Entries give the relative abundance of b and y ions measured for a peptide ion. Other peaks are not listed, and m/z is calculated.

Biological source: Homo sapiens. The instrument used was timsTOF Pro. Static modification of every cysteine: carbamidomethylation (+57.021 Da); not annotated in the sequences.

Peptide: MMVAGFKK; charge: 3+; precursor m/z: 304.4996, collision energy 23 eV
275.208	65	y2
422.276	44	y3
479.298	38	y4
550.335	100	y5
649.403	20	y6

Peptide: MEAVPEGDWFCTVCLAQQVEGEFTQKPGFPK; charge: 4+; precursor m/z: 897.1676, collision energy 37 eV
261.090	41	b2
332.127	60	b3
431.196	16	b4
545.308	100	y5
618.325	25	y11²⁺
657.291	23	b6
673.403	26	y6
682.846	42	y12²⁺
714.313	21	b7
732.380	42	y13²⁺
796.409	48	y14²⁺
801.462	19	y7
829.340	17	b8
860.439	43	y15²⁺
895.957	34	y16²⁺
952.499	29	y17²⁺
1015.419	27	b9
1032.515	21	y18²⁺
1049.578	18	y9
1082.049	30	y19²⁺
1132.573	31	y20²⁺
1162.487	14	b10
1178.620	19	y10
1212.588	47	y21²⁺
1235.642	17	y11
1322.518	8	b11
1364.684	8	y12
1423.566	5	b12

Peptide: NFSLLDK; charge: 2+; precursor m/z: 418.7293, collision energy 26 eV
262.140	29	y2
375.224	59	y3
488.308	87	y4
575.319	47	b5
575.340	100	y5
722.408	15	y6

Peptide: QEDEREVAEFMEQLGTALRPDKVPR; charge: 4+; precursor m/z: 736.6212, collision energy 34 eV
371.240	28	y3
434.262	33	y7²⁺
490.804	38	y8²⁺
499.335	35	y4
526.322	38	y9²⁺
543.739	45	b9²⁺
576.846	30	y10²⁺
605.357	40	y11²⁺
614.362	19	y5
617.273	32	b10²⁺
658.279	18	b5
661.899	64	y12²⁺
711.415	10	y6
725.928	100	y13²⁺
747.314	25	b12²⁺
787.322	11	b6
790.449	62	y14²⁺
811.344	34	b13²⁺
855.970	30	y15²⁺
867.886	12	b14²⁺
886.390	39	b7
929.504	53	y16²⁺
957.427	29	b8
1051.637	30	y9
1086.470	18	b9
1233.538	16	b10

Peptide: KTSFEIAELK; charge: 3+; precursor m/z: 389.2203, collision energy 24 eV
317.182	32	b3
389.239	8	y3
460.277	100	y4
464.250	24	b4
573.361	16	y5
593.293	41	b5
706.377	16	b6

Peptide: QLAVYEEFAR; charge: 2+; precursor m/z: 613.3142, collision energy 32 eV
242.150	28	b2
313.187	24	b3
393.224	31	y3
412.255	23	b4
522.267	37	y4
651.310	100	y5
704.361	22	b6
814.373	53	y6
913.441	46	y7
984.479	59	y8
1097.563	10	y9